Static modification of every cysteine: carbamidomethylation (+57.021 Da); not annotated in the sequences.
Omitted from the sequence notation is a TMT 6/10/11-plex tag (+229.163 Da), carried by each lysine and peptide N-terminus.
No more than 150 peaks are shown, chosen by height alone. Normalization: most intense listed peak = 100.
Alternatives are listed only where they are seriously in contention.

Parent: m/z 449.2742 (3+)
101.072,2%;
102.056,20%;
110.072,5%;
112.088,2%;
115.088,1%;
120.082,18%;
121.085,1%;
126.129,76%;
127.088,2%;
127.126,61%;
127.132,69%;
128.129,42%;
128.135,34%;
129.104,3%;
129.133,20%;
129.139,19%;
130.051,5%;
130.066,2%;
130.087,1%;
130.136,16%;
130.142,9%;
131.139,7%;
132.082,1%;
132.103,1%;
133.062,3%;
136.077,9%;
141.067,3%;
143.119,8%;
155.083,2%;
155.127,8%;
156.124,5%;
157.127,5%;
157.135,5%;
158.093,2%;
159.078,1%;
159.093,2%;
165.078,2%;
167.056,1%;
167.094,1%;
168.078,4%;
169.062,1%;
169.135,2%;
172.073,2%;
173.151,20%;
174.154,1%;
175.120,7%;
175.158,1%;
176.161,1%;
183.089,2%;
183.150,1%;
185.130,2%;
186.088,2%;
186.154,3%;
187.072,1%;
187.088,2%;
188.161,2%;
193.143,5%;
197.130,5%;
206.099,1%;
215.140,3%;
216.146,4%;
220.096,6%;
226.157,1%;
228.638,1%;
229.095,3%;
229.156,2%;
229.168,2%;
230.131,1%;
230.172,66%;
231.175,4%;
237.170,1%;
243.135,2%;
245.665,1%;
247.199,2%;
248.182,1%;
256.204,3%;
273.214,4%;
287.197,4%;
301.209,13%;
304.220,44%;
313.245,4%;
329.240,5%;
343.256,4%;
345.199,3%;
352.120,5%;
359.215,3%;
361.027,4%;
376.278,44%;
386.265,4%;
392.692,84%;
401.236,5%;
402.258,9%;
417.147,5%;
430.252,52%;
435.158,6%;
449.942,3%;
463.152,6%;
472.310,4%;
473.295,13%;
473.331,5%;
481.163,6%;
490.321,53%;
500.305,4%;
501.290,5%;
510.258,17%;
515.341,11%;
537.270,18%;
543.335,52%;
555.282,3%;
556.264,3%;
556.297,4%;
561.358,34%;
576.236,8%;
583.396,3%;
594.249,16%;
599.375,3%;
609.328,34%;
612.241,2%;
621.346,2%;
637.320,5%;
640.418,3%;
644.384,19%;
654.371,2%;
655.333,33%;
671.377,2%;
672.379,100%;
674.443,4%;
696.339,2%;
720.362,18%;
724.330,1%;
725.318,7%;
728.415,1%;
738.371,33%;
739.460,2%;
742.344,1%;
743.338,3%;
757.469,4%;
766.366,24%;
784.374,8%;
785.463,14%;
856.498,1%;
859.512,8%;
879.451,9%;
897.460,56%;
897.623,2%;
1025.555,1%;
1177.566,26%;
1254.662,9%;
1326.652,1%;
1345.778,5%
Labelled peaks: 672.379 [b4] | 126.129 [tag reporter] | 127.132 [tag reporter] | 230.172 [whole tag] | 127.126 [tag reporter] | 490.321 [y2] | 430.252 [b2] | 543.335 [b3] | 376.278 [y1] | 128.129 [tag reporter] | 561.358 [y3] | 128.135 [tag reporter] | 102.056 [imm. E] | 129.133 [tag reporter] | 129.139 [tag reporter] | 644.384 [a4] | 130.136 [tag reporter] | 785.463 [b5] | 301.209 [b1] | 473.295 [y2-NH3] | 515.341 [a3] | 402.258 [a2] | 130.142 [tag reporter] | 131.139 [tag reporter] | 674.443 [y4] | 273.214 [a1] | 231.175 [whole tag+i] | 472.310 [y2-H2O] | 757.469 [a5] | 654.371 [b4-H2O] | 245.665 [y2(2+)] | 856.498 [b6]
Sequence: AELELANK (99%)
Calculated monoisotopic mass: 1344.8019 Da
Error: -0.8 ppm
Bonds covered: 7 of 7
Stretches of unproven order: none

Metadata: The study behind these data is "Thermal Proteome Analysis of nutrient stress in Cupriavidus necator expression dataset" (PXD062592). The sample analysed here came from Cupriavidus necator H16. Sample details: strain: H16; material: cells. Digested with trypsin. These spectra were measured on Q Exactive. Where isotope peaks gave a fragment's charge, it was converted to its singly charged m/z.